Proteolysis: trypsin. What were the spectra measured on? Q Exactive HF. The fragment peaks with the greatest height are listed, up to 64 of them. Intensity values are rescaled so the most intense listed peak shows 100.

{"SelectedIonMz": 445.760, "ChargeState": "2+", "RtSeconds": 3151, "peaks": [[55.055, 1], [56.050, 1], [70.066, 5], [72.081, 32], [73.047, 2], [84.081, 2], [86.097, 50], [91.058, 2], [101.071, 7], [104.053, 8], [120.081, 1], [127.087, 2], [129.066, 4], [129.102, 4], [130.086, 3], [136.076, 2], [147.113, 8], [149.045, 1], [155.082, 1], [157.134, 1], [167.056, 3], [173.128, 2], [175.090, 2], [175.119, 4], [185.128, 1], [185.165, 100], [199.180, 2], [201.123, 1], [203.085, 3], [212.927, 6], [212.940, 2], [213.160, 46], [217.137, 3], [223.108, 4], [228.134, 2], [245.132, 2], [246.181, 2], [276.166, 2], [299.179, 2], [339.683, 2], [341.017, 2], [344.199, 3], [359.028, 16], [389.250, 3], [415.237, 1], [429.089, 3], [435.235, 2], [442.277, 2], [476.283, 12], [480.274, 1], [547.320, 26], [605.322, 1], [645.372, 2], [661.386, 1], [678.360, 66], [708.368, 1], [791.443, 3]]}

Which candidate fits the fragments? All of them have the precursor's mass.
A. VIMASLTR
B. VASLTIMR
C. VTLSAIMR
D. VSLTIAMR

A
Matching b and y ions: 11 for A, 2 for B, 3 for C and 2 for D.

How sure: firm
Interpreted peaks: 72.081: Imm-V, 86.097: Imm-L/I, 104.053: Imm-M, 173.128: int SL-CO, 175.090: int MA-CO, 175.119: y(1), 185.165: a(2), 201.123: int SL, 203.085: int MA, 213.160: b(2), 217.137: int IM-CO, 245.132: int IM, 276.166: y(2), 339.683: y(6)^2, 344.199: b(3), 389.250: y(3), 415.237: b(4), 476.283: y(4), 547.320: y(5), 678.360: y(6), 791.443: y(7)